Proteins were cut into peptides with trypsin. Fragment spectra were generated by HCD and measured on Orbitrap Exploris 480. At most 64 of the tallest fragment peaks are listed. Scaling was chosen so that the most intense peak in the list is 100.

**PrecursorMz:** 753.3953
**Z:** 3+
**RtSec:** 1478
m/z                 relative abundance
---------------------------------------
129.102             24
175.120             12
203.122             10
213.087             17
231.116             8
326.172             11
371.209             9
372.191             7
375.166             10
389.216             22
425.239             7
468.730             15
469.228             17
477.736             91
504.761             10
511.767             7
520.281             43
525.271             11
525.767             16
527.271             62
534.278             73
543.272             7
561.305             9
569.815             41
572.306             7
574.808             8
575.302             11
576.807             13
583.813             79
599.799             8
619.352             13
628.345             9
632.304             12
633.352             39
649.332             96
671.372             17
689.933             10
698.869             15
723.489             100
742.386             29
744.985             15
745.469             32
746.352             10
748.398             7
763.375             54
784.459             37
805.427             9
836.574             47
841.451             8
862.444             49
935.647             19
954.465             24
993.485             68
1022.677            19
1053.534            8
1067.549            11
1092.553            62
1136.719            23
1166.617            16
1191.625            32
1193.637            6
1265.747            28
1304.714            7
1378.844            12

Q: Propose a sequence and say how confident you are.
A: RVDKENPDIVVMVNPYNQK, 99%

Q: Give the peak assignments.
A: 129.10 [y1-H2O+]; 203.12 [int VM-CO]; 213.09 [int PD]; 231.12 [int VM]; 326.17 [int PDI]; 371.21 [b3+]; 372.19 [y3-NH3+]; 375.17 [int NPY]; 389.22 [y3+]; 425.24 [int PDIV]; 468.73 [b8-H2O++]; 469.23 [b8-NH3++]; 477.74 [b8++]; 525.27 [b9-H2O++]; 525.77 [b9-NH3++]; 534.28 [b9++]; 574.81 [b10-H2O++]; 575.30 [b10-NH3++]; 583.81 [b10++]; 628.35 [b5+]; 632.30 [y5-NH3+]; 633.35 [b11++]; 649.33 [y5+]; 698.87 [b12++]; 742.39 [b6+]; 746.35 [y6-NH3+]; 748.40 [b13++]; 763.38 [y6+]; 805.43 [b14++]; 862.44 [y7+]; 954.47 [b8+]; 993.49 [y8+]; 1067.55 [b9+]; 1092.55 [y9+]; 1166.62 [b10+]; 1191.63 [y10+]; 1304.71 [y11+]
Another precursor seems to contribute: KLENSVLPPLLKR [z=2] - 175.12 [y1+]; 572.31 [b5+]; 671.37 [b6+]; 723.49 [y6+]; 784.46 [b7+]; 836.57 [y7+]; 935.65 [y8+]; 1022.68 [y9+]; 1136.72 [y10+]; 1378.84 [y12+]